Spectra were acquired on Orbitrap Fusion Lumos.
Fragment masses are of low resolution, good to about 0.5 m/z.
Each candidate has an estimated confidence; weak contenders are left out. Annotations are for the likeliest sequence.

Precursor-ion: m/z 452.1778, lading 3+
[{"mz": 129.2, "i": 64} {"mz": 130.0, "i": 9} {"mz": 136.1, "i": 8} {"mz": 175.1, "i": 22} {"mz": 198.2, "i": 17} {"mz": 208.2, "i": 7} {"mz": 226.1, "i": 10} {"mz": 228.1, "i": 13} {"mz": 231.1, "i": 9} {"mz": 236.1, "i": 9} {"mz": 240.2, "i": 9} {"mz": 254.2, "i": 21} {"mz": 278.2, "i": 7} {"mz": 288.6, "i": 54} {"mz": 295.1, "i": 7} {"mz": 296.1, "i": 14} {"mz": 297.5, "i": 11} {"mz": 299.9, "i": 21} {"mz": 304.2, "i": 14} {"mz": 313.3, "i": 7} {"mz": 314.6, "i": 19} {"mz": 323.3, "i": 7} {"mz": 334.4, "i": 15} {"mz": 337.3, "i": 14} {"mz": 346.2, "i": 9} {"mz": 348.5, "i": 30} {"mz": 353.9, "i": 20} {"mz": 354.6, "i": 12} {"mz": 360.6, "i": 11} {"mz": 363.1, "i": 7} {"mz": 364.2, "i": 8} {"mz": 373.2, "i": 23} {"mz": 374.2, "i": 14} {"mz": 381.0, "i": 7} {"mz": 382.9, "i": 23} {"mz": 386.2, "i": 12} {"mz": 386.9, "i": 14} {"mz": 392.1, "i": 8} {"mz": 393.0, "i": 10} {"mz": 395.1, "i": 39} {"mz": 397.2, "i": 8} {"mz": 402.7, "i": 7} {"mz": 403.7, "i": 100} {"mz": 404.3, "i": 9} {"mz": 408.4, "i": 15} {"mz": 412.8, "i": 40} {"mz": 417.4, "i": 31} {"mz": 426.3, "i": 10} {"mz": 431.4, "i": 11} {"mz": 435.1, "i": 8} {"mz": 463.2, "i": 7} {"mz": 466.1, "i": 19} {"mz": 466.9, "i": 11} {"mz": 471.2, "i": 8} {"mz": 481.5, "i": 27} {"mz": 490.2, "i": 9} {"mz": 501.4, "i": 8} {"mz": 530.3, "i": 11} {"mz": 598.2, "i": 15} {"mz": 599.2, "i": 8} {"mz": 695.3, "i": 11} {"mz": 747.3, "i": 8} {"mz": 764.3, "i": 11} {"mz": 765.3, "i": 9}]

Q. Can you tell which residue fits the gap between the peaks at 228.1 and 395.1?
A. They sit 167.0 apart, and that matches serine (S) with phosphorylation (residue mass 167.0).

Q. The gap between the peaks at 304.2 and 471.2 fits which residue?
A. The step is 167.0; serine (S) with phosphorylation has residue mass 167.0 and matches it.

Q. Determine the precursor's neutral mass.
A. Evaluating 3 × (m/z − 1.00728) gives 1353.512 Da.

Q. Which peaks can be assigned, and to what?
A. 175.1 y1; 304.2 y2; 471.2 y3; 288.6 y6+++; 228.1 b2; 395.1 b3; 373.2 y3-H3PO4; 598.2 y5-H3PO4

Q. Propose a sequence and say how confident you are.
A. VKS(+79.97)PS(+79.97)PKS(+79.97)ER
ID confidence: high, 99%